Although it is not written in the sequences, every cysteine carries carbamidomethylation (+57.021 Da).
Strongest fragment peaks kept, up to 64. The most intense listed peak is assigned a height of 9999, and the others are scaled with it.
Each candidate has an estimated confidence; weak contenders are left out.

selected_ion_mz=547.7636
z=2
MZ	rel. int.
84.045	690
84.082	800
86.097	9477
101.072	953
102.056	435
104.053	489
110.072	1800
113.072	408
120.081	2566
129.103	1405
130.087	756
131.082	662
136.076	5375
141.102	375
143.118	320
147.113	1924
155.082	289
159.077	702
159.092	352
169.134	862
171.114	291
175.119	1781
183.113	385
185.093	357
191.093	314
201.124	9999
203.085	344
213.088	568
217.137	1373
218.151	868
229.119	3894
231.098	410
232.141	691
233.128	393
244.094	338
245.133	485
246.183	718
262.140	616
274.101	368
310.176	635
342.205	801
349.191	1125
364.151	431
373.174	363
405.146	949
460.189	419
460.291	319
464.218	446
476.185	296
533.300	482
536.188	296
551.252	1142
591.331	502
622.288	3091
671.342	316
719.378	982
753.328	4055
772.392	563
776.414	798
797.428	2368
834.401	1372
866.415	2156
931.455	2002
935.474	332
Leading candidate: DIIMASDMAK [99%]
Mods: none
Theoretical neutral mass: 1093.5148 Da
Intensity explained: 58%
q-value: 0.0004
Source protein: Adenosylhomocysteinase (ahcY, A0ABY3Z5Q4)
Protein positions: 332-341
Species: Streptomyces rimosus
Measured neutral mass: 1093.513 Da
Residues the ladder does not order: D1-I2
Peak labels: 201.124 -> a2; 86.097 -> imm L/I; 753.328 -> y7; 229.119 -> b2; 622.288 -> y6; 866.415 -> y8; 147.113 -> y1; 129.103 -> y1-H2O; 217.137 -> internal IM-CO; 551.252 -> y5; 349.191 -> y3; 405.146 -> internal MASD; 218.151 -> y2; 342.205 -> b3; 84.082 -> imm K-NH3; 130.087 -> y1-NH3; 159.077 -> internal AS; 131.082 -> internal AS-CO; 104.053 -> imm M; 245.133 -> internal IM; 464.218 -> y4; 203.085 -> internal MA

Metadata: Sampled organism(s): Streptomyces rimosus subsp. rimosus. Conditions of this sample: material: cells. Protease: trypsin. Acquisition was done on Q Exactive HF. These are deconvoluted peaks, so an ion of higher charge, the precursor included, can appear at its 1+ m/z.